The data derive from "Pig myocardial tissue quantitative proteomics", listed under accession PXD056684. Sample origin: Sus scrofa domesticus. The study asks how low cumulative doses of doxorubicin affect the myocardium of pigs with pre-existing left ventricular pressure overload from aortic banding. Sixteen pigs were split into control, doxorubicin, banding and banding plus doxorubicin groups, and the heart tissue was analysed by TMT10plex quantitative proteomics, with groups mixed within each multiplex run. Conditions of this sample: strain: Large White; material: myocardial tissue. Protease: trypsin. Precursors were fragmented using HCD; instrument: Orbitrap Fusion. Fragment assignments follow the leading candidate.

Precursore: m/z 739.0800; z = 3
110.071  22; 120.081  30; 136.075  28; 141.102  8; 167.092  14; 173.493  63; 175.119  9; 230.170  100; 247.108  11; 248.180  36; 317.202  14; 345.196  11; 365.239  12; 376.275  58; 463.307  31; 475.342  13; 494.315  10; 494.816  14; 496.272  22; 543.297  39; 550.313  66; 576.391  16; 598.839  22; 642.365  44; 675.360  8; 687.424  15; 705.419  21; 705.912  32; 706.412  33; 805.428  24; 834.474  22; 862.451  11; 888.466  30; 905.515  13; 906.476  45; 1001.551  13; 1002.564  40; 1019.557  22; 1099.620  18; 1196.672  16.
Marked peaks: 376.28 -> y_1 +K[TMT6plex], 463.31 -> y_2 +S, 576.39 -> y_3 +L, 834.47 -> y_5 +EE, 905.52 -> y_6 +A, 1002.56 -> y_7 +P, 1099.62 -> y_8 +P, 550.31 -> y_8++, 1196.67 -> y_9 +P, 598.84 -> y_9++, 705.91 -> y_11++ +TL, 317.20 -> b_1 +[TMT6plex]-S, 543.30 -> b_3 +PE, 642.37 -> b_4 +V, 805.43 -> b_5 +Y, 906.48 -> b_6 +T, 1019.56 -> b_7 +L, 687.42 -> y_4-H2O, 888.47 -> b_6-H2O, 1001.55 -> b_7-H2O, 136.08 -> imm. Y, 230.17 -> tag ion, 706.41 -> y_11++ iso1
Interpretation: [TMT6plex]-SPEVYTLPPPAEELSK[TMT6plex] (99%)
Modified residues: a TMT 6/10/11-plex tag on the N-terminus and a TMT 6/10/11-plex tag on K16
Share of listed intensity explained: 70%
Cleavages seen: 13 of 15
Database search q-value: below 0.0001
Observed mass: 2214.218 Da
Stretches of unproven order: P2-E3